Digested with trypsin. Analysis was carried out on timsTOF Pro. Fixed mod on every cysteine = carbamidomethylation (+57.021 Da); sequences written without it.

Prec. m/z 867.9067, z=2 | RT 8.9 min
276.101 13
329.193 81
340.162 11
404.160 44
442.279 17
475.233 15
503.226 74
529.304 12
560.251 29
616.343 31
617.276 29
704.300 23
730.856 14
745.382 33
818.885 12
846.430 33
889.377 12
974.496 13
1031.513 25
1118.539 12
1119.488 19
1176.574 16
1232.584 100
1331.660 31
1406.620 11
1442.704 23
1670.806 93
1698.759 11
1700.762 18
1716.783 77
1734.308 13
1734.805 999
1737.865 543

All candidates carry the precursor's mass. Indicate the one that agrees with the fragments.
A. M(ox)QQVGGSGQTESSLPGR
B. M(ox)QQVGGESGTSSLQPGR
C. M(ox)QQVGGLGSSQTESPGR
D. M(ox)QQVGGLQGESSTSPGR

Answer: A

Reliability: firm, 99%
Matched peaks:
mz,ion
1734.81,precursor
1232.58,y(13)
329.19,y(3)
503.23,b(4)
404.16,b(3)
846.43,y(8)
745.38,y(7)
616.34,y(6)
1331.66,y(14)
617.28,b(6)
560.25,b(5)
1031.51,y(10)
1442.70,y(15)-NH3
704.30,b(7)
1119.49,b(11)
442.28,y(4)
475.23,a(4)
974.50,y(9)
276.10,b(2)
1118.54,y(11)
889.38,b(9)
529.30,y(5)
1406.62,b(14)
340.16,b(3)-CH4SO